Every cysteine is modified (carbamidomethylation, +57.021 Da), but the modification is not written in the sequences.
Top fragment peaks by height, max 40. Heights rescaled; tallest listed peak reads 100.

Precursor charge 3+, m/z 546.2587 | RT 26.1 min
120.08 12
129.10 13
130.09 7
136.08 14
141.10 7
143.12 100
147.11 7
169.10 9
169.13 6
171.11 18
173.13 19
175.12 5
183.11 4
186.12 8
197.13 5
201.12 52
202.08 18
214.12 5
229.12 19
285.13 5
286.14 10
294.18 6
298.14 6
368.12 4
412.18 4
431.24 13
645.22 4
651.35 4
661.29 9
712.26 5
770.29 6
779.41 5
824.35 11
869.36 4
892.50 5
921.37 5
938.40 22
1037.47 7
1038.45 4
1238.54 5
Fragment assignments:
| m/z | ion |
|---|---|
| 120.08 | immonium F |
| 129.10 | y1-H2O |
| 130.09 | y1-NH3 |
| 136.08 | immonium Y |
| 143.12 | a2 |
| 147.11 | y1 |
| 171.11 | b2 |
| 173.13 | internal LS-CO |
| 183.11 | internal LS-H2O |
| 186.12 | internal NV-CO |
| 201.12 | internal LS |
| 202.08 | internal SN |
| 214.12 | internal NV |
| 229.12 | internal ID |
| 285.13 | internal HF |
| 286.14 | b3 |
| 294.18 | y2 |
| 368.12 | internal DDH |
| 431.24 | y3 |
| 661.29 | y5 |
| 824.35 | y6 |
| 921.37 | y7-NH3 |
| 938.40 | y7 |
| 1037.47 | y8 |
| 1238.54 | y10 |
Sequence: GIDLSNVNYDDHFK
Certainty: 99%
Modifications: none
Elemental formula: C72H105N19O25
Mass error: +0.8 ppm
Bonds covered: 10 of 13
Order not shown by the fragments: G1-I2, S5-N6

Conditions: The analysed material came from Plasmodium falciparum 3D7. The protein sample was treated with trypsin for digestion. Instrument: Q Exactive HF, HCD.